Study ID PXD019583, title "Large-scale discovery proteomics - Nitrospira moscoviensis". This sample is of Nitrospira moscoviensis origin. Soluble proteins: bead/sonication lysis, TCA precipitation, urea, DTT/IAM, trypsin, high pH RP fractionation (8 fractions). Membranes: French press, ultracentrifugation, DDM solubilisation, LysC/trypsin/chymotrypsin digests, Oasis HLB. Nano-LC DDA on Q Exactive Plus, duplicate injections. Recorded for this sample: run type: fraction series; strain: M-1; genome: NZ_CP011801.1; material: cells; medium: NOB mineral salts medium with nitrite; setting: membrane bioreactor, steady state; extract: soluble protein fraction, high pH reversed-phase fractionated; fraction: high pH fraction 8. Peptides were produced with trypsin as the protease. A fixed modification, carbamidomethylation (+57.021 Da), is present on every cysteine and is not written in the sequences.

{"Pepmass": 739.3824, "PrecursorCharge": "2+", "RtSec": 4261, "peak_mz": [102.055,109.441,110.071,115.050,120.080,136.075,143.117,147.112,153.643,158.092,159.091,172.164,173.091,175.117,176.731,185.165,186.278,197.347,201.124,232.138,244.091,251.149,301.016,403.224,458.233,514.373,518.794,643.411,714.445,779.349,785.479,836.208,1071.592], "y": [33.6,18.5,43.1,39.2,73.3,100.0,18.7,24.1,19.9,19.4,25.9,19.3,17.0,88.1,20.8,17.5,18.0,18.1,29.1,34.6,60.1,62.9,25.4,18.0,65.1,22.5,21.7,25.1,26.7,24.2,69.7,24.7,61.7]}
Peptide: GGEYGTQAAELLLR
Estimated confidence: almost certain
PTMs: none
Chemical formula: C64H104N18O22
Precursor error: -4.7 ppm
Intensity explained: 46%
Bond coverage: 8 of 13
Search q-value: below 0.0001
Organism: Nitrospira moscoviensis
Neutral mass: 1476.750 Da
Order not shown by the fragments: G5-Q7
Marked peaks: Y immonium (136.075) | y1 (175.117) | y7 (785.479) | y10 (1071.592) | b3 (244.091) | b2 (115.050) | E immonium (102.055) | y6 (714.445) | y5 (643.411) | y4 (514.373) | y1-NH3 (158.092)